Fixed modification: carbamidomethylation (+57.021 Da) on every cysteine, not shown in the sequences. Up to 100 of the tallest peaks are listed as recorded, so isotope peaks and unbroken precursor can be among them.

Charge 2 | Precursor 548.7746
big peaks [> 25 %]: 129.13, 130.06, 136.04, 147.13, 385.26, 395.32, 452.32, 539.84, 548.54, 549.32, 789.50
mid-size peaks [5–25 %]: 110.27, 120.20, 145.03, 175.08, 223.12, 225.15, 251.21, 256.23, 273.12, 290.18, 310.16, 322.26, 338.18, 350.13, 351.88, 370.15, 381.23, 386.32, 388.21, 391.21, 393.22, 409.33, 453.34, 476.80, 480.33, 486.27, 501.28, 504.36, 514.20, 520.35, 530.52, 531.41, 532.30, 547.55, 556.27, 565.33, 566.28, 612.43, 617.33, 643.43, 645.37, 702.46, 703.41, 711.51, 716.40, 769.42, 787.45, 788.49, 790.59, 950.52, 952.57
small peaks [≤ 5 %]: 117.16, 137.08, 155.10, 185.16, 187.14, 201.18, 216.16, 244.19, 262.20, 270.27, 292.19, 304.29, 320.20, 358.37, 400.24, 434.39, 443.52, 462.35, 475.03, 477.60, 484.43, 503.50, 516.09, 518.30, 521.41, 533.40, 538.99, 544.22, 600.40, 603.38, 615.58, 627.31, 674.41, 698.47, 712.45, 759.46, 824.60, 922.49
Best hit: GSYSHIAAYK
Confidence in the match: 0.99
Other contenders: none close
Molecular formula: C50H73N13O15
Precursor error: -0.2 ppm
Explained intensity: 51%
Source protein: Bifunctional chorismate mutase/prephenate dehydratase (pheA, P57472)
Observed mass: 1095.535 Da
Peak assignments:
m/z 117.16: a2
m/z 129.13: y1-H2O
m/z 136.04: Imm-Y
m/z 145.03: b2
m/z 147.13: y1
m/z 290.18: b3-H2O
m/z 292.19: y2-H2O
m/z 310.16: y2
m/z 351.88: y6++
m/z 381.23: y3
m/z 395.32: b4 or y7++
m/z 452.32: y4
m/z 453.34: y4 isotope
m/z 476.80: y8++
m/z 514.20: b5-H2O
m/z 520.35: y9++
m/z 532.30: b5
m/z 533.40: b5 isotope
m/z 539.84: p-H2O++
m/z 565.33: y5
m/z 566.28: y5 isotope
m/z 617.33: a6
m/z 627.31: b6-H2O
m/z 645.37: b6
m/z 698.47: b7-H2O
m/z 702.46: y6
m/z 703.41: y6 isotope
m/z 716.40: b7
m/z 759.46: a8
m/z 769.42: b8-H2O
m/z 787.45: b8
m/z 788.49: b8 isotope
m/z 789.50: y7
m/z 790.59: y7 isotope
m/z 922.49: a9
m/z 950.52: b9
m/z 952.57: y8

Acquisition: The material is from Buchnera aphidicola str. APS (Acyrthosiphon pisum). The sample: strain: APS (symbiont of Acyrthosiphon pisum); material: Buchnera cells isolated from pea aphids; host: Acyrthosiphon pisum line LSR1, 4th instar. Digestion enzyme: trypsin. The data come from Orbitrap Fusion. Expect fragment mass errors of up to 0.5 m/z.